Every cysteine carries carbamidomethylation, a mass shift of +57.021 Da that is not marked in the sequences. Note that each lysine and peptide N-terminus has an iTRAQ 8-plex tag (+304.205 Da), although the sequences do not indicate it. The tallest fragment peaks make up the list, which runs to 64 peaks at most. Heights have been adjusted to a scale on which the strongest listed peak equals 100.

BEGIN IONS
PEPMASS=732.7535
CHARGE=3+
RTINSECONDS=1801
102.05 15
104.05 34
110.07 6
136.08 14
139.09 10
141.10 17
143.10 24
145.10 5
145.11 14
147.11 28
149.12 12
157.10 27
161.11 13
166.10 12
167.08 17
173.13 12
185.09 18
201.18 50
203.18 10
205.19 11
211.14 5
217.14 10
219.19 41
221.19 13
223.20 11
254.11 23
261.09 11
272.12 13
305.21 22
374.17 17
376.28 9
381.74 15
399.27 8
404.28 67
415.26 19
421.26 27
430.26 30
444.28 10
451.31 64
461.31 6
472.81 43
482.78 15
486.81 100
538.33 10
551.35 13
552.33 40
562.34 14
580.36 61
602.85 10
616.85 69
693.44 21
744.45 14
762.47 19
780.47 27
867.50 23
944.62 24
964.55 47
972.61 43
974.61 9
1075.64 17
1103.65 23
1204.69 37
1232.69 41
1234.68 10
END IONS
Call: RITSPLMEPSSIEK, probability 0.99
Mass error: -2.7 ppm | Explained intensity: 62% | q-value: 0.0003 | Observed mass: 2195.239 Da
Peak identities: 451.31 = y1 +K | 580.36 = y2 +E | 693.44 = y3 +I | 780.47 = y4 +S | 867.50 = y5 +S | 964.55 = y6 +P | 482.78 = y6^2 | 461.31 = b1 +R | 762.47 = b4 +ITS | 381.74 = b4^2 | 430.26 = b5^2 +P | 972.61 = b6 +L | 486.81 = b6^2 | 1103.65 = b7 +M | 552.33 = b7^2 | 1232.69 = b8 +E | 616.85 = b8^2 | 562.34 = y2-H2O | 421.26 = b5-H2O^2 | 944.62 = a6 | 1204.69 = a8 | 157.10 = internal SP-CO | 167.08 = internal SP-H2O | 185.09 = internal SP | 211.14 = internal PL | 254.11 = internal PSS-H2O | 272.12 = internal PSS | 374.17 = internal LME | 102.05 = immonium E | 104.05 = immonium M | 305.21 = intact tag

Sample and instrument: Digestion enzyme: trypsin. What were the spectra measured on? Q Exactive.